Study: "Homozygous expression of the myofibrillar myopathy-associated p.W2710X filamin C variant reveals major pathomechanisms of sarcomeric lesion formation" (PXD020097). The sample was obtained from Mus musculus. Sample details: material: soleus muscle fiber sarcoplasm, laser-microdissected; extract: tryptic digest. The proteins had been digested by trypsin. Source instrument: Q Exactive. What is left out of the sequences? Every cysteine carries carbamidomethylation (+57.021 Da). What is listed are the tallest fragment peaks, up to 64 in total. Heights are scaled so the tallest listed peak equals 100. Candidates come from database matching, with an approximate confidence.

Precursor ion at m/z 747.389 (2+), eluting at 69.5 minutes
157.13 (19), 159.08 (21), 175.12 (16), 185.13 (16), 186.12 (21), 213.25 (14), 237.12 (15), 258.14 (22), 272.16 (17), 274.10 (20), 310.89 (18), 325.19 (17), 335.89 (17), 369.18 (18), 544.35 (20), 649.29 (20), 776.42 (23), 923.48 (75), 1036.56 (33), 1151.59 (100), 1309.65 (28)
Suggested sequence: LASADIET[+27.9949]YLLEK
Confidence: very low
Labelled peaks:
157.13 19 a2
159.08 21 internal AS
175.12 16 n/a
185.13 16 b2
186.12 21 n/a
213.25 14 n/a
237.12 15 n/a
258.14 22 y2-H2O
272.16 17 b3
274.10 20 internal SAD
310.89 18 n/a
325.19 17 b4-H2O
335.89 17 n/a
369.18 18 n/a
544.35 20 n/a
649.29 20 n/a
776.42 23 y6-H2O
923.48 75 y7
1036.56 33 y8
1151.59 100 y9
1309.65 28 y11